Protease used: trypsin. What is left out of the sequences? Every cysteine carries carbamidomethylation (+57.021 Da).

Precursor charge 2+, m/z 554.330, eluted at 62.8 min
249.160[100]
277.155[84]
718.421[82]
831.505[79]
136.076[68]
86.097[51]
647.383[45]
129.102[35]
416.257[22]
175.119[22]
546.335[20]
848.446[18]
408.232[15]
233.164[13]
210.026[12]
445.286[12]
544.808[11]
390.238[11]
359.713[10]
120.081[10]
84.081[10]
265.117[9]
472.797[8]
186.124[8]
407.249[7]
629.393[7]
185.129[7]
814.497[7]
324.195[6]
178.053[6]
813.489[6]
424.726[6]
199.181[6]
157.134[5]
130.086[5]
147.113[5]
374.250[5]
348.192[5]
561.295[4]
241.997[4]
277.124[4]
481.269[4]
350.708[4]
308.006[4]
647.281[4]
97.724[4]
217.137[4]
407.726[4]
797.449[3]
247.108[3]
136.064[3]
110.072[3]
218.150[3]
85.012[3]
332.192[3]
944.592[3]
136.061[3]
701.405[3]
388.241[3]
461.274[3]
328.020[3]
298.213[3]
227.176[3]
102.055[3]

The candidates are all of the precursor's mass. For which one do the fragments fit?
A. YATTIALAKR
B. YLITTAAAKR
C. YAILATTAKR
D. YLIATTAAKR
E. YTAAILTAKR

Selected: D, YLIATTAAKR.

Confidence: 0.99
Marked peaks: a(2) 249.160, b(2) 277.155, y(7) 718.421, y(8) 831.505, Imm-Y 136.076, Imm-L/I 86.097, y(6) 647.383, y(8)^2+ 416.257, y(1) 175.119, y(5) 546.335, y(4) 445.286, b(3) 390.238, y(7)^2+ 359.713, Imm-K-NH3 84.081, y(9)^2+ 472.797, y(8)-H2O^2+ 407.249, int. IA 185.129, y(6)^2+ 324.195, y(8)-H2O 813.489, int. LI-CO 199.181, int. IA-CO 157.134, y(3) 374.250, y(7)-H2O^2+ 350.708, y(9) 944.592, b(4) 461.274, int. LIA 298.213, int. LI 227.176